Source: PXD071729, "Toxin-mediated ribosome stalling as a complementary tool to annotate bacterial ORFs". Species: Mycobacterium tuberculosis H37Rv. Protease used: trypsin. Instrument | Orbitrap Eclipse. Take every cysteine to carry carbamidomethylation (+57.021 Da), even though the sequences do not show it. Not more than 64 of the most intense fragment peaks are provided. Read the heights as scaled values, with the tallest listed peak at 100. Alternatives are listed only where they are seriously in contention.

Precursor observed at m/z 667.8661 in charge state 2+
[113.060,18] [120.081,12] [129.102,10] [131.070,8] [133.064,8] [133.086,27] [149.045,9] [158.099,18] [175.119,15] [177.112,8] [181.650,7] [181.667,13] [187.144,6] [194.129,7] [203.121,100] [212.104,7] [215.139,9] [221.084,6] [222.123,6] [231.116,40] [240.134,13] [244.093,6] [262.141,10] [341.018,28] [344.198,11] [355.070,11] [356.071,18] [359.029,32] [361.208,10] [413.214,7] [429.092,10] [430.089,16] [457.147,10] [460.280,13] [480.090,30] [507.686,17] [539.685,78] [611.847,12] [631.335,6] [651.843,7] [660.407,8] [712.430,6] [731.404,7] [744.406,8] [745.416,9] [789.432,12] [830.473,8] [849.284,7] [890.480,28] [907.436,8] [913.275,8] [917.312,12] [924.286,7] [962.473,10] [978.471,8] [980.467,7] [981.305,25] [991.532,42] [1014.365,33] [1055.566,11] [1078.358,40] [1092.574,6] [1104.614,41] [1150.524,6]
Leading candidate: MVLTTETVVVDK (almost certain)
Mods: none
Calculated mass: 1333.7163 Da
Precursor mass error: +1.0 ppm
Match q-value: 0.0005
Order taken from the database: M1-V2, E6-V8, D11-K12
Peak labels:
m/z 129.102: y_1-H2O
m/z 203.121: a_2
m/z 231.116: b_2
m/z 262.141: y_2
m/z 344.198: b_3
m/z 361.208: y_3
m/z 460.280: y_4
m/z 789.432: y_7
m/z 890.480: y_8
m/z 991.532: y_9
m/z 1055.566: b_10-H2O
m/z 1104.614: y_10